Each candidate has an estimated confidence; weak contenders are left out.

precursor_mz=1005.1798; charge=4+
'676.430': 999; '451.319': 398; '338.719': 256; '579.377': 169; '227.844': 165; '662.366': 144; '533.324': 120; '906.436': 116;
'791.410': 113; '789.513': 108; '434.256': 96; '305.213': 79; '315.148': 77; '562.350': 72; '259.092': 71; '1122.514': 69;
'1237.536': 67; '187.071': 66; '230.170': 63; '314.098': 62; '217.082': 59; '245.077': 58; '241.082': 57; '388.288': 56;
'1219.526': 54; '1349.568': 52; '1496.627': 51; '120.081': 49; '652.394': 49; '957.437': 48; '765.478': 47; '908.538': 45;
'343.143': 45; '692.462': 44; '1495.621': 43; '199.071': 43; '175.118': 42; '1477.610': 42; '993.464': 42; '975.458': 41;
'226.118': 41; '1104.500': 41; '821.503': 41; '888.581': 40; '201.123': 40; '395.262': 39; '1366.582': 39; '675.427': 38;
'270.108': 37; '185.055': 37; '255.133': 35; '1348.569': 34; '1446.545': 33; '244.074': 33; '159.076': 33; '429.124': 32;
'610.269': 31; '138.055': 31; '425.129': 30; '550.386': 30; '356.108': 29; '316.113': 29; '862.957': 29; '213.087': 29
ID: [TMTpro]-EVEEDSEDEEM[Oxidation]S[Phospho]EDEEDDSSGEEVVIPQK[TMTpro]
ID confidence: 40%
Competing matches: [TMTpro]-EVEEDSEDEEM[Oxidation]SEDEEDDS[Phospho]SGEEVVIPQK[TMTpro] (confidence 30%); [TMTpro]-EVEEDSEDEEM[Oxidation]SEDEEDDSS[Phospho]GEEVVIPQK[TMTpro] (confidence 30%)
The peaks do not settle the modification site.
Organism: Homo sapiens
Neutral mass: 4016.690 Da
Peak identities under the best match: 159.08: internal GE-CO, 187.07: internal GE, 199.07: internal SE-H2O, 217.08: internal SE, 226.12: internal PQ, 241.08: internal EE-H2O, 245.08: internal ED, 259.09: internal EE, 305.21: whole tag, 316.11: internal GEE, 338.72: y3 2+, 395.26: y4 2+, 434.26: b1, 451.32: y1, 533.32: b2, 562.35: y2-NH3, 579.38: y2, 662.37: b3, 676.43: y3, 789.51: y4, 791.41: b4, 888.58: y5, 906.44: b5, 975.46: b6-H2O, 993.46: b6, 1104.50: b7-H2O, 1122.51: b7, 1219.53: b8-H2O, 1237.54: b8, 1348.57: b9-H2O, 1349.57: b9-H2O isotope, 1366.58: b9, 1477.61: b10-H2O, 1495.62: b10, 1496.63: b10 isotope

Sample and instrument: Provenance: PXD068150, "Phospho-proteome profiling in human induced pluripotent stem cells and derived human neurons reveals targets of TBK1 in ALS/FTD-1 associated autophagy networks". Sample from Homo sapiens. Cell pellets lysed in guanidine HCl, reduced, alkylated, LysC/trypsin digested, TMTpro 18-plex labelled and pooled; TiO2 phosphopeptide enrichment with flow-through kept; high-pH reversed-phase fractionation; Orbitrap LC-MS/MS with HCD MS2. Recorded for this sample: method: TMTpro 18-plex, Orbitrap HCD MS2. Enzyme: trypsin. The method of fragmentation was HCD.